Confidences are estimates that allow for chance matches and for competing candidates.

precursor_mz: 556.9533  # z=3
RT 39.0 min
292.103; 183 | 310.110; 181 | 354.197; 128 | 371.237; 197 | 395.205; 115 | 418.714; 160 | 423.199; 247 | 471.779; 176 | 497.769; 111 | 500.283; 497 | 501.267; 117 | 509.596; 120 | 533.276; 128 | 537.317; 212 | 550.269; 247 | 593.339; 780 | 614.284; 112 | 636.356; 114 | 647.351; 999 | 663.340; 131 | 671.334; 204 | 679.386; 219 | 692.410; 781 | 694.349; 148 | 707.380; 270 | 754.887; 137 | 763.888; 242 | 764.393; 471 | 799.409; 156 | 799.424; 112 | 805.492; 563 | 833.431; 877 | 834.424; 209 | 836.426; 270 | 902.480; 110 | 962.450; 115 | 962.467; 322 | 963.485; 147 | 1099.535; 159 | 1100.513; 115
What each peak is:
371.237	y3
500.283	y4
647.351	y5
833.431	y6
962.467	y7
1099.535	y8
550.269	y8(2+)
671.334	y10(2+)
763.888	y12(2+)
509.596	y12(3+)
799.409	y13(2+)
533.276	y13(3+)
707.380	b7
354.197	b7(2+)
836.426	b8
418.714	b8(2+)
754.887	y12-H2O(2+)
679.386	a7
Suggested sequence: AAGKIEHEWFEVPR
ID confidence: secure, 99%
Mods: none | Theoretical neutral mass: 1667.8420 Da | Explained intensity: 50% | Bonds covered: 9 of 13 | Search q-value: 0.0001 | Protein: Dihydromethanophenazine:CoB--CoM heterodisulfide reductase subunit D (NEF87_004857, A0ABY6HYH4) | Residues whose order the peaks leave open: G3-K4, I5-E6, V12-R14
Looks chimeric with: GDHLVGFTLR, 2+, precursor 557.80. Ions: b4 423.199, y5 593.339, y6 692.410, y7 805.492

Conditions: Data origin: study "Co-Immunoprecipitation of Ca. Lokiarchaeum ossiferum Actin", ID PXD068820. Organism(s): Candidatus Lokiarchaeum ossiferum. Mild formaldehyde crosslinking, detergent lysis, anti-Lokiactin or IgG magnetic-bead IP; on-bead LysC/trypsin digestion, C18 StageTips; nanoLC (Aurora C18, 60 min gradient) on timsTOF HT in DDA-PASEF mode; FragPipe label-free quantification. Experimental condition: material: formaldehyde-crosslinked cell lysate; treatment: anti-Lokiactin antibody pull-down; extract: immunoprecipitation, on-bead digest. Enzyme used for proteolysis: trypsin. Which instrument? timsTOF HT.